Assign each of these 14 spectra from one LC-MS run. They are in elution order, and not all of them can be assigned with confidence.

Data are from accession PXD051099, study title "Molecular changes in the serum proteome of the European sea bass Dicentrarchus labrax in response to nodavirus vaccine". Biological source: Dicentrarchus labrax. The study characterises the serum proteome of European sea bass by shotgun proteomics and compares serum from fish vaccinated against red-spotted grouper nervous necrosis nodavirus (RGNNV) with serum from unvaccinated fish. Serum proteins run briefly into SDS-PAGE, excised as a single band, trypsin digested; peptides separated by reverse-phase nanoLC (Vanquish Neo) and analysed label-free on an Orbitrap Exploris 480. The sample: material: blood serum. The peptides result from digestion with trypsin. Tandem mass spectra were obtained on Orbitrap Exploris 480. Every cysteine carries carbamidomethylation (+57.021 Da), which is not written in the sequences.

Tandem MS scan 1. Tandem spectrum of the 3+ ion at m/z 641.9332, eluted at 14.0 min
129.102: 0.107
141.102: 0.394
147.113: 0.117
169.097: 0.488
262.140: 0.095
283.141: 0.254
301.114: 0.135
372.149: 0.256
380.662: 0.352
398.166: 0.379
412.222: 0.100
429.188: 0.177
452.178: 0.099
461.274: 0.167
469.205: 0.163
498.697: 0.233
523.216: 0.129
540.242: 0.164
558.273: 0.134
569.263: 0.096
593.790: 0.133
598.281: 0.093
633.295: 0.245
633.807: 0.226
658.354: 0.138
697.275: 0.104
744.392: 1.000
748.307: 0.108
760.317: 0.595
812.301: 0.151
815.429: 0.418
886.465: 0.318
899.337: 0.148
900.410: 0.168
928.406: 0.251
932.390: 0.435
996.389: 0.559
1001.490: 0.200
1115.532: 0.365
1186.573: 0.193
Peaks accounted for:
697.275 y6
812.301 y7
899.337 y8
996.389 y9
498.697 y9²⁺
760.317 b6
380.662 b6²⁺
429.188 b7²⁺
928.406 b8
748.307 y7-CH4SO
932.390 y9-CH4SO
372.149 b6-NH3²⁺
900.410 a8
283.141 int NPA
Candidate: SRQCNNPAPSN(deam)GGM(ox)TCR 0.90

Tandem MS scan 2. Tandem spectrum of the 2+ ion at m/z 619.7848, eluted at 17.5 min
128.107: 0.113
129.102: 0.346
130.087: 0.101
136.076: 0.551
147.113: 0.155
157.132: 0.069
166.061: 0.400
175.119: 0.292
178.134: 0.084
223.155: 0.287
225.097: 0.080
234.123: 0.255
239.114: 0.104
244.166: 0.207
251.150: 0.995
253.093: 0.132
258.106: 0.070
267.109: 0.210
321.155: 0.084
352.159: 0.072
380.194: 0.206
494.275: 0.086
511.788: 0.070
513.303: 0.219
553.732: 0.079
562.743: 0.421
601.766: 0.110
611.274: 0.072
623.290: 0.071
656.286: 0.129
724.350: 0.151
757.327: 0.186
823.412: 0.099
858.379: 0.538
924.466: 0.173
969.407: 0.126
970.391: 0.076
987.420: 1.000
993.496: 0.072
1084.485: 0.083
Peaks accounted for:
175.119 y1
656.286 y5
757.327 y6
858.379 y7
987.420 y8
562.743 y9²⁺
251.150 b2
380.194 b3
969.407 y8-H2O
970.391 y8-NH3
223.155 a2
239.114 int HE-CO
267.109 int HE
136.076 Y immonium
Candidate: LHETTGYTCR isolated at M+1 0.99

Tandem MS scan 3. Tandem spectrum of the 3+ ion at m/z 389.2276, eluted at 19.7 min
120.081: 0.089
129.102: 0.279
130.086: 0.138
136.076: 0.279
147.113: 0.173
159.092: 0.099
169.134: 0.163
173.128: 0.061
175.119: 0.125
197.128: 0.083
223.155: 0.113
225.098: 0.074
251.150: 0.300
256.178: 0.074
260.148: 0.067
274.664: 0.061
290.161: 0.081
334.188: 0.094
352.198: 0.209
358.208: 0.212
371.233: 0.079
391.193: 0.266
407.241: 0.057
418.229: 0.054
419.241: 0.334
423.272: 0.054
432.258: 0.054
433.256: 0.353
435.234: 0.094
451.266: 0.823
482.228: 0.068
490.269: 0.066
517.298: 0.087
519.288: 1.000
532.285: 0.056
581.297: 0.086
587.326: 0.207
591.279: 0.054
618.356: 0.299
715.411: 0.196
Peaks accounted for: none
Candidate: none found

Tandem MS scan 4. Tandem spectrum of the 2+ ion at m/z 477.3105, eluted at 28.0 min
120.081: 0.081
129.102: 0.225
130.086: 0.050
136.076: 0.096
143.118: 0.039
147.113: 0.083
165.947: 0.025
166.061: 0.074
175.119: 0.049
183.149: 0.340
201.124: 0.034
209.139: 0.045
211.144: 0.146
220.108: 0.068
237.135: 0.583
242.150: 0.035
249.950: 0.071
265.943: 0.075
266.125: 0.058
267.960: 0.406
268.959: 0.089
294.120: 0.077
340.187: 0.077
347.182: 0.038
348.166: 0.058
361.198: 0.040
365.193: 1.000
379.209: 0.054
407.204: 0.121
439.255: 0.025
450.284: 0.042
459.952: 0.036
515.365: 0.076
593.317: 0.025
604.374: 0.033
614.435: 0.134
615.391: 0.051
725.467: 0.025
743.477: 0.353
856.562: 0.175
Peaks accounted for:
147.113 y1
515.365 y4
614.435 y5
743.477 y6
856.562 y7
211.144 b2
340.187 b3
439.255 b4
129.102 y1-H2O
130.086 y1-NH3
725.467 y6-H2O
183.149 a2
Candidate: PLEVIVRK 0.99

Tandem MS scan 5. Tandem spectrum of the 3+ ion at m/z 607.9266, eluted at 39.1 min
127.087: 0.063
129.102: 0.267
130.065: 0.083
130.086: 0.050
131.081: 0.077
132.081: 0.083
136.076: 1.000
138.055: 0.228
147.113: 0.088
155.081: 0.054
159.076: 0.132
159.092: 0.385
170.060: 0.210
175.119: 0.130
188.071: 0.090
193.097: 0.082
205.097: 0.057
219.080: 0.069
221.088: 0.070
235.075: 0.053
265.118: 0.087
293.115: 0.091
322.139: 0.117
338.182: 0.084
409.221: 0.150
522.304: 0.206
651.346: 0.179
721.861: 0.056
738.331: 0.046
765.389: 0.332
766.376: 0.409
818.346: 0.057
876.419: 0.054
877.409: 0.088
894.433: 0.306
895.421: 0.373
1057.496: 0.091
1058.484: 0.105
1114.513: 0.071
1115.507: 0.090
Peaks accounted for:
205.097 y1
738.331 y13²⁺
818.346 y14²⁺
159.092 W immonium
Candidate: WCAVGHAETTKCDTW 0.60

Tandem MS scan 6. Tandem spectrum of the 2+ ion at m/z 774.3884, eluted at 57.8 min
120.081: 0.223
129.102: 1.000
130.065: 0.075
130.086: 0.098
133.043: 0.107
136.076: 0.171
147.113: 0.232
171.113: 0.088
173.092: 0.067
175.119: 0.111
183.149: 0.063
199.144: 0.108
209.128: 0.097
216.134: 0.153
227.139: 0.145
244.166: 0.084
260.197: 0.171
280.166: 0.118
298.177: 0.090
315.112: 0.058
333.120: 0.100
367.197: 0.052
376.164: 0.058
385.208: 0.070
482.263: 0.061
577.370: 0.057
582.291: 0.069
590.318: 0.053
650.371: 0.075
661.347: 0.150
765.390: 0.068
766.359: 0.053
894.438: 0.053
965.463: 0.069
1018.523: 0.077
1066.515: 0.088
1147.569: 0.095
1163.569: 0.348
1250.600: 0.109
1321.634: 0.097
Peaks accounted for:
175.119 y1
650.371 y6
765.390 y7
894.438 y8
965.463 y9
1066.515 y10
1163.569 y11
582.291 y11²⁺
1250.600 y12
1321.634 y13
227.139 b2
298.177 b3
385.208 b4
482.263 b5
209.128 b2-H2O
280.166 b3-H2O
367.197 b4-H2O
199.144 a2
136.076 Y immonium
Candidate: (+26)-LSASPTAEDLGYAAR 0.80

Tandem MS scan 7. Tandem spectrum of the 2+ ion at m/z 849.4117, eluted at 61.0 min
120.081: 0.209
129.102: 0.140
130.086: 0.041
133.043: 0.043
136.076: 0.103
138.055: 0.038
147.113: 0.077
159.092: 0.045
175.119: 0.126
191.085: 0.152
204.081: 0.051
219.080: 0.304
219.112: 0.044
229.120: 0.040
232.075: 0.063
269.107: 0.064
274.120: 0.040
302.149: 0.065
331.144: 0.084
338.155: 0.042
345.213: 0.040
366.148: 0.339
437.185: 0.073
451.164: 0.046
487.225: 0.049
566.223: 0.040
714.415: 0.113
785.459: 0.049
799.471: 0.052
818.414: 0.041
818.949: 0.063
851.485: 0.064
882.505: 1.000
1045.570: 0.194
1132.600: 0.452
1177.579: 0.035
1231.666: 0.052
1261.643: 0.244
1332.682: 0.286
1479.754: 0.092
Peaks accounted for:
175.119 y1
714.415 y6
785.459 y7
882.505 y8
1045.570 y9
1132.600 y10
1261.643 y11
1332.682 y12
1479.754 y13
219.080 b2
366.148 b3
437.185 b4
566.223 b5
302.149 b3-CH4SO
191.085 a2
338.155 a3
219.112 int AF
120.081 F immonium
136.076 Y immonium
Candidate: M(ox)AFAESYPAPIETVR 0.99

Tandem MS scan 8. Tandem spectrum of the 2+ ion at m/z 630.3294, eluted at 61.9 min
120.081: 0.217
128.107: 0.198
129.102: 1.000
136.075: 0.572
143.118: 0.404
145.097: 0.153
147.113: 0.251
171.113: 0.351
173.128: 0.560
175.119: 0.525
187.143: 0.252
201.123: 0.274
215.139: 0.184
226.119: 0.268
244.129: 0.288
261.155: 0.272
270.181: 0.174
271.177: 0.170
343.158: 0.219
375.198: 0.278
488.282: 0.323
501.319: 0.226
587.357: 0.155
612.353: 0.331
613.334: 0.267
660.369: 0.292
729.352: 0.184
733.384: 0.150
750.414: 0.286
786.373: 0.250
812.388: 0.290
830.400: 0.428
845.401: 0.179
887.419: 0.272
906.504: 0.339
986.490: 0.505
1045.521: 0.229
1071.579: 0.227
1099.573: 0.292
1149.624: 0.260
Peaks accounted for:
845.401 y7
1045.521 y9
215.139 b2
201.123 y2-NH3
187.143 a2
120.081 F immonium
136.075 Y immonium
Candidate: LTSLYESFTKA 0.40

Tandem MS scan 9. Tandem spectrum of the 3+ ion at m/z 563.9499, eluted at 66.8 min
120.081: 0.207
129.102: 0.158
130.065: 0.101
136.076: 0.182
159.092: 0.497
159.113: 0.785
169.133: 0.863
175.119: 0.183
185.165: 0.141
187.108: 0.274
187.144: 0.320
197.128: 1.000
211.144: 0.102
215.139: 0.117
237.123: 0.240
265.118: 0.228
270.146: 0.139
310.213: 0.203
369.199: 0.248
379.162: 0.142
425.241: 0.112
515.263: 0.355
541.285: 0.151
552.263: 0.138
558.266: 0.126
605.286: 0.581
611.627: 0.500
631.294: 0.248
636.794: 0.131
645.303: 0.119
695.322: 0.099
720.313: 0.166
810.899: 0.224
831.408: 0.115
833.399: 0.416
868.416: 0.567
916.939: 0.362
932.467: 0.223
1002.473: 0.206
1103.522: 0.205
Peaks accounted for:
175.119 y1
369.199 y3
631.294 y5
831.408 y7
1002.473 y9
1103.522 y10
552.263 y10²⁺
645.303 y11²⁺
187.108 b2
636.794 y11-NH3²⁺
270.146 b3-H2O
159.113 a2
120.081 F immonium
159.092 W immonium
Candidate: SVTLWTGNSIFDHGR 0.99

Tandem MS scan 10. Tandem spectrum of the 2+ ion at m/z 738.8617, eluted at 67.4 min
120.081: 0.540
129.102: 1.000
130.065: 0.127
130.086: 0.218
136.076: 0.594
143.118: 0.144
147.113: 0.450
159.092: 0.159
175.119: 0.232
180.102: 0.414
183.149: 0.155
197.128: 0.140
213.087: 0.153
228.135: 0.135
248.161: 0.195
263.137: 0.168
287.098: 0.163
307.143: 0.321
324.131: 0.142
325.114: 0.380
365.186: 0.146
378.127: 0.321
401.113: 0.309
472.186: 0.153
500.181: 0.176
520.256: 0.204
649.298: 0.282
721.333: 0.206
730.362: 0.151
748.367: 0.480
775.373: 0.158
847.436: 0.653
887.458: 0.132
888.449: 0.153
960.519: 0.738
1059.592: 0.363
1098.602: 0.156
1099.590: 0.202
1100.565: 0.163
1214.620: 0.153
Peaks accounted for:
147.113 y1
307.143 y2
520.256 y4
649.298 y5
748.367 y6
847.436 y7
960.519 y8
1059.592 y9
287.098 b3
129.102 y1-H2O
130.086 y1-NH3
401.113 b4-NH3
500.181 b5-NH3
Candidate: NN(deam)GMVIVVENVCK 0.98

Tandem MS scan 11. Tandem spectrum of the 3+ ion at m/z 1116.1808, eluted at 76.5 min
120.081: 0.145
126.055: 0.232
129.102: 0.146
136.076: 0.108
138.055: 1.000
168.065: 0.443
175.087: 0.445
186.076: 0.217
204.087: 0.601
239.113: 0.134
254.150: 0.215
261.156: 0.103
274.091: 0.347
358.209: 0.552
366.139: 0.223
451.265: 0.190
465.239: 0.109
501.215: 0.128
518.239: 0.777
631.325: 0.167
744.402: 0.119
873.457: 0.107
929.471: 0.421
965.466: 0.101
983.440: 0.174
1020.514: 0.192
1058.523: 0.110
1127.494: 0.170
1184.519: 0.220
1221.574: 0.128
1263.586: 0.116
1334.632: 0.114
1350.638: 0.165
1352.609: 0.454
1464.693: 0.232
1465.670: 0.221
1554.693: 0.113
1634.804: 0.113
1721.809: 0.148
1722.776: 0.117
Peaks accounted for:
261.156 y2
358.209 y3
518.239 y4
631.325 y5
744.402 y6
873.457 y7
1020.514 y8
1263.586 y10
1350.638 y11
1464.693 y12
1634.804 y14
1721.809 y15
239.113 b2
451.265 b4
983.440 b9
1127.494 b11
1184.519 b12
1352.609 b14
1554.693 b15
129.102 y1-H2O
501.215 y4-NH3
120.081 F immonium
Candidate: HTIVSENSDGSGPAW(ox)ASGLNSNEFELICPNK 0.75

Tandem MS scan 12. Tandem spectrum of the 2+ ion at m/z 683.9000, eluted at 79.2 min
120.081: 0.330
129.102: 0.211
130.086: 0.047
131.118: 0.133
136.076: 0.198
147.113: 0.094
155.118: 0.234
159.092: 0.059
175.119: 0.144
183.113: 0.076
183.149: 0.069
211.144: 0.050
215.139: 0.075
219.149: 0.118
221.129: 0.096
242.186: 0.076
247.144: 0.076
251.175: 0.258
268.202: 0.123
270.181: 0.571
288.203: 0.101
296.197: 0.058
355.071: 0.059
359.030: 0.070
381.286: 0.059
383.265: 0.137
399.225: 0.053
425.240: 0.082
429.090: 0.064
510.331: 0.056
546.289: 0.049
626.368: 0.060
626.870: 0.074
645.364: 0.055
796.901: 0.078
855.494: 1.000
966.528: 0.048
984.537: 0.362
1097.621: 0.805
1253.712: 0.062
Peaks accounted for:
175.119 y1
288.203 y2
546.289 y4
645.364 y5
855.494 y7
984.537 y8
1097.621 y9
270.181 b2
383.265 b3
966.528 y8-H2O
242.186 a2
183.149 int PI-CO
211.144 int PI
Candidate: (ac)-VKLEPIVEELR 0.85

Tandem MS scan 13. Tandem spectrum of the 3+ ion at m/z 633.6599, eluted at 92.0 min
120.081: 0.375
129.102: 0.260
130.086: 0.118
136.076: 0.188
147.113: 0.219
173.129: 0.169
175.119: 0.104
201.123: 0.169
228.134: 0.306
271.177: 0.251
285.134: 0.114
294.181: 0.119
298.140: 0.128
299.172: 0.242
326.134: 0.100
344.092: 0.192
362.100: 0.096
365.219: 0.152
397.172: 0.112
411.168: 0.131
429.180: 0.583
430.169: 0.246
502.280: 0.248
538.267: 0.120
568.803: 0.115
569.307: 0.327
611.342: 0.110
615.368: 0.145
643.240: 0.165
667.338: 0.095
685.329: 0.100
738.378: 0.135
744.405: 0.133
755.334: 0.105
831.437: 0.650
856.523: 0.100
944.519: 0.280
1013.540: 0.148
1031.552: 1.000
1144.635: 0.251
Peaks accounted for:
147.113 y1
294.181 y2
365.219 y3
502.280 y4
744.405 y6
831.437 y7
944.519 y8
1031.552 y9
1144.635 y10
344.092 b3
755.334 b8
129.102 y1-H2O
130.086 y1-NH3
1013.540 y9-H2O
173.129 int IS-CO
201.123 int IS
228.134 int GGL
299.172 int LAGG
326.134 int DD(-h2o)L
397.172 int DD(-h2o)LA
120.081 F immonium
Candidate: MDD(-h2o)LAGGLISLSELHAFK 0.40; MD(-h2o)DLAGGLISLSELHAFK 0.40
Positional isomers that this scan does not fully resolve.

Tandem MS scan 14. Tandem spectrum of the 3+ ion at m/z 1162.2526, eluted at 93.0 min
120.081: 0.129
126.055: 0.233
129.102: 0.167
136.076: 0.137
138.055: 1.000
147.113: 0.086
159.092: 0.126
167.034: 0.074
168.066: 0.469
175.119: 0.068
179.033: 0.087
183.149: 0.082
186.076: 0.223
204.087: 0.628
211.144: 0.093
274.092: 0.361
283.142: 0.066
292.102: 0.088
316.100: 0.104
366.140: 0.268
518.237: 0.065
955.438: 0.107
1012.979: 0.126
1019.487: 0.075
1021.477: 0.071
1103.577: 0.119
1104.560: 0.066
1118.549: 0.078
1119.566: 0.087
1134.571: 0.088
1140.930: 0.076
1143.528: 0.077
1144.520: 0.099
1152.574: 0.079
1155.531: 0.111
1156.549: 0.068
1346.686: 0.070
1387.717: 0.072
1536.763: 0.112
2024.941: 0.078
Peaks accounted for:
147.113 y1
1019.487 y9
1118.549 y10
2024.941 y18
1012.979 y18²⁺
211.144 b2
1021.477 b9
1134.571 b10
1346.686 b12
129.102 y1-H2O
955.438 y17-H2O²⁺
183.149 a2
136.076 Y immonium
Candidate: LPYQEGVSM(ox)LIVLPNKGMDYTVIDDEISAEK isolated at M+1 0.90